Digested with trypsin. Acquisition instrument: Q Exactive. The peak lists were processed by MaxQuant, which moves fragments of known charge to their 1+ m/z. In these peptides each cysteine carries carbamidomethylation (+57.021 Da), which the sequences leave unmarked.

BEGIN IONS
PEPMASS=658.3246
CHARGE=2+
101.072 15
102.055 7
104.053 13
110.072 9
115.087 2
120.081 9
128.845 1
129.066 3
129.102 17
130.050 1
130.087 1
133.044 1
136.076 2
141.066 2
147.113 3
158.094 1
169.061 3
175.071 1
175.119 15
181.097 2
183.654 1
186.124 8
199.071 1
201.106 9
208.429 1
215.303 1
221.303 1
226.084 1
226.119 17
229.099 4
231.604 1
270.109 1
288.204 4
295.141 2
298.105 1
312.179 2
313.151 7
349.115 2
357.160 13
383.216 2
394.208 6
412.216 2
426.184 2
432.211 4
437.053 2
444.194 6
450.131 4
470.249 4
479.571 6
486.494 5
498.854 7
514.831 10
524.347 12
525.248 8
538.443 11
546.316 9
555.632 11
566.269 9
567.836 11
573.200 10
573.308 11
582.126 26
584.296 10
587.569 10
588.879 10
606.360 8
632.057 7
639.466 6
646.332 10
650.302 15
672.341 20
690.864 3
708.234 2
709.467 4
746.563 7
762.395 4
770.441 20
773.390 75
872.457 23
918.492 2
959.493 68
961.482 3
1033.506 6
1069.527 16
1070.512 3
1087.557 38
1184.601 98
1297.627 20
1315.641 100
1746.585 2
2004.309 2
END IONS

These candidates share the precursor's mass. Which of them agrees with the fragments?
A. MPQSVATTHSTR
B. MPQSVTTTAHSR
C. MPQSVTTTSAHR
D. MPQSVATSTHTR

Choice C (MPQSVTTTSAHR).

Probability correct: 99%
Identified fragments: 101.072 -> immonium Q; 104.053 -> immonium M; 110.072 -> immonium H; 158.094 -> y1-17; 175.119 -> y1; 201.106 -> a2; 226.119 -> internal PQ; 229.099 -> b2; 295.141 -> internal PQS-18; 312.179 -> y2; 313.151 -> internal PQS; 357.160 -> b3; 383.216 -> y3; 426.184 -> b4-18; 444.194 -> b4; 470.249 -> y4; 525.248 -> b5-18; 584.296 -> y11-17^2; 672.341 -> y6; 773.390 -> y7; 872.457 -> y8; 959.493 -> y9; 1069.527 -> y10-18; 1070.512 -> y10-17; 1087.557 -> y10; 1184.601 -> y11; 1315.641 -> precursor